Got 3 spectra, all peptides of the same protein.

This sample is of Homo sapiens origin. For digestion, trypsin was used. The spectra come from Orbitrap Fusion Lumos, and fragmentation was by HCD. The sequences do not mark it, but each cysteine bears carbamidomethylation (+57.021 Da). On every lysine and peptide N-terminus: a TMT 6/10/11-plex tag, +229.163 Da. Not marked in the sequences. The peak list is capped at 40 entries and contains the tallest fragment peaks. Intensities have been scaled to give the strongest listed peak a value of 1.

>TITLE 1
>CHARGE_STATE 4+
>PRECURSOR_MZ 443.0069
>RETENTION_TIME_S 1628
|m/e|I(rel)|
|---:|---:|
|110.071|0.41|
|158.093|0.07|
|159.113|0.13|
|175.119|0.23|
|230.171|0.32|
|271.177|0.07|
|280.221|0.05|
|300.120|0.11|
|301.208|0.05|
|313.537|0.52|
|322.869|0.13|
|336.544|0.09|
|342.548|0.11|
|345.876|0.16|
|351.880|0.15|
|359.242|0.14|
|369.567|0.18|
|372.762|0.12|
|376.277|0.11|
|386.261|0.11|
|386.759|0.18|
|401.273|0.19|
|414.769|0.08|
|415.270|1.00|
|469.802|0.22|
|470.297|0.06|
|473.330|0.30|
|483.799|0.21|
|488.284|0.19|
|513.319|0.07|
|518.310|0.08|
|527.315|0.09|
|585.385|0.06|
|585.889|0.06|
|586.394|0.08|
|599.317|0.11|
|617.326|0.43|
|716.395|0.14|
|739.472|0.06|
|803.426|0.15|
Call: ANKGHSVEEALR
Assignment confidence: 99%
Assignments:
110.071 → immonium H
158.093 → y1-17
175.119 → y1
230.171 → intact tag
271.177 → y2-17
301.208 → b1
322.869 → b5^3
351.880 → b6^3
359.242 → y3
386.759 → b3^2
415.270 → b4^2
483.799 → b5^2
488.284 → y4
518.310 → b6-18^2
527.315 → b6^2
599.317 → y5-18
617.326 → y5
716.395 → y6
803.426 → y7

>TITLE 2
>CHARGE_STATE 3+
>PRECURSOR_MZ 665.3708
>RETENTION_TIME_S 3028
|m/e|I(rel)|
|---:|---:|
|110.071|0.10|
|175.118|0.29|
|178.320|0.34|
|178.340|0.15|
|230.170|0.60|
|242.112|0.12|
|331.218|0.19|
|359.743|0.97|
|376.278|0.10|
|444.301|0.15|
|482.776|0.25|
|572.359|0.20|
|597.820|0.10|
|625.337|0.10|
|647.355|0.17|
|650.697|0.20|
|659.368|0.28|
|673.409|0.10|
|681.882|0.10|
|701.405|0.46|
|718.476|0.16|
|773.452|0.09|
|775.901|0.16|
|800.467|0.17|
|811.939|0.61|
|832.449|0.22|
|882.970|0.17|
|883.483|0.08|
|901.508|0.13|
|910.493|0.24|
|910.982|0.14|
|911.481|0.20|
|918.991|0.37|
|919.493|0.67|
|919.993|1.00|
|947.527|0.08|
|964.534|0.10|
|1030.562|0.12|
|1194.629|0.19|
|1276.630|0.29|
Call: TLQEVTEMDSVKR
Assignment confidence: 99%
Assignments:
175.118 → y1
230.170 → intact tag
331.218 → b1
359.743 → y4^2
444.301 → b2
482.776 → y6^2
572.359 → b3
597.820 → y8^2
647.355 → y9^2
659.368 → parent-18^3
673.409 → a4
701.405 → b4
718.476 → y4
775.901 → y11^2
800.467 → b5
832.449 → y12^2
901.508 → b6
910.493 → b12^2
947.527 → y6-17
964.534 → y6
1030.562 → b7
1194.629 → y8
1276.630 → b9

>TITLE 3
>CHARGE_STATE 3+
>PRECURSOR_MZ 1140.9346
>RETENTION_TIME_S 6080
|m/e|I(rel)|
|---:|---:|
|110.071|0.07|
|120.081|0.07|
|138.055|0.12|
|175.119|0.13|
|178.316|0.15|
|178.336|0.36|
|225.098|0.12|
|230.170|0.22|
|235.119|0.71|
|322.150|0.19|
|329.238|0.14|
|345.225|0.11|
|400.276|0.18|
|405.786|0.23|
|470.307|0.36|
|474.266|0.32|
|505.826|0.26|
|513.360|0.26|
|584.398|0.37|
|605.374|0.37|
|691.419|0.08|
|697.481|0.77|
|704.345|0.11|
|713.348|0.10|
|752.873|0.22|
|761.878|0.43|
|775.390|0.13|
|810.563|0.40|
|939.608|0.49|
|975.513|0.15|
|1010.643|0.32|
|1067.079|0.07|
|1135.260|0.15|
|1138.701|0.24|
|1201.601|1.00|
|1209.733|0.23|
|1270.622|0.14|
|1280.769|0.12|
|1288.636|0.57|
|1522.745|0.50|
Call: VALALLEAQAATGTIMDPHSPESLSVDEAVR
Assignment confidence: 99%
Assignments:
110.071 → immonium H
175.119 → y1
225.098 → int(HS)
230.170 → intact tag
235.119 → int(PH)
322.150 → int(PHS)
329.238 → b1
345.225 → y3
400.276 → b2
474.266 → y4
513.360 → b3
584.398 → b4
697.481 → b5
704.345 → y13-18^2
713.348 → y13^2
752.873 → y14-18^2
761.878 → y14^2
775.390 → y7
810.563 → b6
939.608 → b7
975.513 → y9
1010.643 → b8
1067.079 → b19^2
1135.260 → parent-17^3
1138.701 → b9
1201.601 → y11
1209.733 → b10
1270.622 → y12-18
1280.769 → b11
1288.636 → y12
1522.745 → y14

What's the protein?
Epiplakin (EPPK1, P58107).